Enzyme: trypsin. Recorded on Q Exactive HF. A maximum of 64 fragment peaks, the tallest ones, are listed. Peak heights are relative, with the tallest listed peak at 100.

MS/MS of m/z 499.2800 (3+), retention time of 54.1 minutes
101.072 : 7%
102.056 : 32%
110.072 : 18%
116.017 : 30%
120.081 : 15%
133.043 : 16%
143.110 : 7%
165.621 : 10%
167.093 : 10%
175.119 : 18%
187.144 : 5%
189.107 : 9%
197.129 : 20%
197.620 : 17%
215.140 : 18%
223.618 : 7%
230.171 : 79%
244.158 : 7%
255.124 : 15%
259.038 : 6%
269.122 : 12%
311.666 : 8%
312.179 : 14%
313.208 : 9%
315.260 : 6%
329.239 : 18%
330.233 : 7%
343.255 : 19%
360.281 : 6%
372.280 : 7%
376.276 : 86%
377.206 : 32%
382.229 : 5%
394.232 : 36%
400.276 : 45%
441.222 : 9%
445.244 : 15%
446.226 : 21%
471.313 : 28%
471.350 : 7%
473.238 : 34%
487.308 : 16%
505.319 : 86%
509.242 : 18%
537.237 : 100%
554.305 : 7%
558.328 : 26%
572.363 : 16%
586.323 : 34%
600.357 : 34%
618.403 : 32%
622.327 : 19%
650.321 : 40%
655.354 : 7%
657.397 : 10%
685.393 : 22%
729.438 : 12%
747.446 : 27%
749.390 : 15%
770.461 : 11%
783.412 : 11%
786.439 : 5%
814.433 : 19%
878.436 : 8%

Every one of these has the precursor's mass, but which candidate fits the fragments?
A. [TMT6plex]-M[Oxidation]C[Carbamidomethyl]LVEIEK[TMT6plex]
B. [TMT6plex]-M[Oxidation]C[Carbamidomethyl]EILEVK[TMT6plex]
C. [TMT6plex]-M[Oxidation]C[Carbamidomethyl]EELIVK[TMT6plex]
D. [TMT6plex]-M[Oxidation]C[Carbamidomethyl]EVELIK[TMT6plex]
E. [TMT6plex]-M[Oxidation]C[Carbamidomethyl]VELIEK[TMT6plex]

Best fit: A
Compare the matched b and y ions: 9 for A, 3 for B, 3 for C, 3 for D and 6 for E.

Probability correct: 99%
What each peak is: 102.056 [immonium E]; 133.043 [immonium C(cam)]; 230.171 [tag ion]; 244.158 [y2-H2O++]; 376.276 [y1]; 377.206 [b1]; 473.238 [b2-CH4SO]; 487.308 [y2-H2O]; 505.319 [y2]; 509.242 [a2]; 537.237 [b2]; 586.323 [b3-CH4SO]; 618.403 [y3]; 622.327 [a3]; 650.321 [b3]; 685.393 [b4-CH4SO]; 729.438 [y4-H2O]; 747.446 [y4]; 749.390 [b4]; 814.433 [b5-CH4SO]; 878.436 [b5]
Probable co-eluting peptide: [TMT6plex]-LQELGATLEHR (3+), giving 175.119 [y1]; 312.179 [y2]; 441.222 [y3]; 471.313 [b2]; 554.305 [y4]; 600.357 [b3]; 655.354 [y5]; 770.461 [b5]; 783.412 [y7]